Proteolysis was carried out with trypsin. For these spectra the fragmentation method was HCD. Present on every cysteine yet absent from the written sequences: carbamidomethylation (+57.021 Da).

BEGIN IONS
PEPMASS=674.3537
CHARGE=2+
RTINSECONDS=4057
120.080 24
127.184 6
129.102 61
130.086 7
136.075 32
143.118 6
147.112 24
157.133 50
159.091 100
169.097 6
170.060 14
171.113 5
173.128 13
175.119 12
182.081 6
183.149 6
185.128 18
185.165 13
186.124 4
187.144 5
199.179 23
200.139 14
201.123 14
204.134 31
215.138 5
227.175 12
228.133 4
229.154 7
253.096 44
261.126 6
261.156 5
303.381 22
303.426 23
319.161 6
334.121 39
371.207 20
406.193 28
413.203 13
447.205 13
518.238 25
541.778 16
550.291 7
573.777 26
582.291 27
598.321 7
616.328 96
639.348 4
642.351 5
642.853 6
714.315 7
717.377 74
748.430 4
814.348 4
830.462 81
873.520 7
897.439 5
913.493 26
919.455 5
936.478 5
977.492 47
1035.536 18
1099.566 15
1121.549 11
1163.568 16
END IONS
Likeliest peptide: AIWM(+15.99)ITPLSDGK 99%
Elemental formula: C61H98N14O18S | Error: +1.8 ppm | Bonds covered: 9 of 11 | Residues whose order the peaks leave open: A1-I2, P7-L8
Fragment ions:
159.091,W immonium
616.328,y6
830.462,y8
717.377,y7
129.102,y1-H2O
157.133,a2
977.492,y9
334.121,int. WM(+15.99)
204.134,y2
406.193,y4
582.291,y10++
913.493,y9-CH4SO
573.777,y10-NH3++
518.238,b4
147.112,y1
371.207,b3
185.128,b2
1163.568,y10
201.123,int. LS
173.128,int. LS-CO
447.205,int. IWM(+15.99)
413.203,int. PLSD
550.291,y10-CH4SO++
130.086,y1-NH3
598.321,y6-H2O
261.126,int. M(+15.99)I
319.161,y3
642.853,precursor-CH4SO++ iso1
215.138,int. IT
642.351,precursor-CH4SO++
187.144,int. IT-CO
186.124,y2-H2O